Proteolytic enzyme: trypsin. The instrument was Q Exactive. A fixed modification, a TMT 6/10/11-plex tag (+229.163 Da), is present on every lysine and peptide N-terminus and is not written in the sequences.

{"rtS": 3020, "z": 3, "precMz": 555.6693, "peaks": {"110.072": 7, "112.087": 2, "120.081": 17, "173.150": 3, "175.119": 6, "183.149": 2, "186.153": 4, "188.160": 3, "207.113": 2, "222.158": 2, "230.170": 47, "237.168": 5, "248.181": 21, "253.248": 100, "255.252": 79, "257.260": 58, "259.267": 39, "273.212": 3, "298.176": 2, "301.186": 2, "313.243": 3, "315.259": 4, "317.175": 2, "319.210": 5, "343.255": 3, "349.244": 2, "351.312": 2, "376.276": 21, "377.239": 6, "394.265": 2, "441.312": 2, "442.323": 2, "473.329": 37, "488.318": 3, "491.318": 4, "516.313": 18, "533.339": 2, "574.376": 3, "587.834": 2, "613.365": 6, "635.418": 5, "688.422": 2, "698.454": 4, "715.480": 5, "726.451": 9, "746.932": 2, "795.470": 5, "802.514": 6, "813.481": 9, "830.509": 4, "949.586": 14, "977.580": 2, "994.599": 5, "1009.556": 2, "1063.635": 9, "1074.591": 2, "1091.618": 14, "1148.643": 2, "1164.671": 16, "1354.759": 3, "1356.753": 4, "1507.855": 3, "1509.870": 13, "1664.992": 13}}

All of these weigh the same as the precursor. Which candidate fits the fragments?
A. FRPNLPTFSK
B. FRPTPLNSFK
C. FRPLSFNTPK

C - FRPLSFNTPK.

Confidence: 0.99
Ions assigned: 112.09 = imm. R-NH3, 120.08 = imm. F, 230.17 = cleaved tag, 237.17 = y2 2+, 298.18 = PLS internal, 349.24 = a1, 376.28 = y1, 377.24 = b1, 473.33 = y2, 516.31 = b2-NH3, 533.34 = b2, 574.38 = y3, 587.83 = b8-H2O 2+, 613.37 = b3-NH3, 688.42 = y4, 726.45 = b4-NH3, 802.51 = a5, 813.48 = b5-NH3, 830.51 = b5, 949.59 = a6, 977.58 = b6, 1074.59 = b7-NH3, 1091.62 = b7, 1664.99 = parent